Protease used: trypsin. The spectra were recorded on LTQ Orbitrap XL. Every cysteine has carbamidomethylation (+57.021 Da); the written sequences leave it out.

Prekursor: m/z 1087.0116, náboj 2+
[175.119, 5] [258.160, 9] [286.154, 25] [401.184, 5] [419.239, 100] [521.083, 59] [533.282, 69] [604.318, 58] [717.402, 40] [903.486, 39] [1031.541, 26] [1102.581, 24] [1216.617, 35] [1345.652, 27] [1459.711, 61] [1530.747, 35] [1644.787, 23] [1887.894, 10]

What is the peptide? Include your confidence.
VWDQNANENAQWLANPFR (confident)

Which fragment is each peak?
175.119: y1+; 419.239: y3+; 533.282: y4+; 604.318: y5+; 717.402: y6+; 903.486: y7+; 1031.541: y8+; 1102.581: y9+; 1216.617: y10+; 1345.652: y11+; 1459.711: y12+; 1530.747: y13+; 1644.787: y14+; 1887.894: y16+; 286.154: b2+; 401.184: b3+; 258.160: a2+

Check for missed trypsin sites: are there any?
No missed cleavages.